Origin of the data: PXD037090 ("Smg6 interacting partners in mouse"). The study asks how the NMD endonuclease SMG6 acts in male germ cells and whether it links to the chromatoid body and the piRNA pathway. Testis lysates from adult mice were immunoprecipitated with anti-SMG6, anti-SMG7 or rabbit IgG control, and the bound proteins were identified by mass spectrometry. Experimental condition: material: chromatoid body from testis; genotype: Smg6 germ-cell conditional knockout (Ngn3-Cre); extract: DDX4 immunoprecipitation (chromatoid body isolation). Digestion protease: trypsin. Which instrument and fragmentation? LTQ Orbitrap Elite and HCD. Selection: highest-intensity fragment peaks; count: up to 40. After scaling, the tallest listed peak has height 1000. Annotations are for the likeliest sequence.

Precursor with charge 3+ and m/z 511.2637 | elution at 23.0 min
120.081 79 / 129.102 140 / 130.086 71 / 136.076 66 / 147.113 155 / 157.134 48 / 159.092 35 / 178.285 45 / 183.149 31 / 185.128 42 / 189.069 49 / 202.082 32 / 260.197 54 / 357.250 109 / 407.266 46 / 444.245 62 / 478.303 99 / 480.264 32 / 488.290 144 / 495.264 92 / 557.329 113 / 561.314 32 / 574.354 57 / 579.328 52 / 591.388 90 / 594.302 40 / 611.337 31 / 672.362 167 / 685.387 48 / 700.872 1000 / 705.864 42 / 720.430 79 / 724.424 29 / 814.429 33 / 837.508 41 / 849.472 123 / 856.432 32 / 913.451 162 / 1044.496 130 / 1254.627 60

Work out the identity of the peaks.
129.10 is y(1)-H2O; 130.09 is y(1)-NH3; 147.11 is y(1); 159.09 is imm W; 189.07 is b(2); 260.20 is y(2); 357.25 is y(3); 488.29 is y(4); 579.33 is y(9)²⁺; 672.36 is y(11)²⁺; 700.87 is y(12)²⁺; 1044.50 is b(9)

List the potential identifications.
MGGELWRVDMPLK
How sure: 99%
Also possible: nothing close
Another precursor seems to contribute: KVESLQEEIAFLK (3+, m/z 511.96): 407.27 is y(3); 444.25 is b(4); 478.30 is y(4); 557.33 is b(5); 591.39 is y(5); 685.39 is b(6); 720.43 is y(6); 814.43 is b(7); 849.47 is y(7)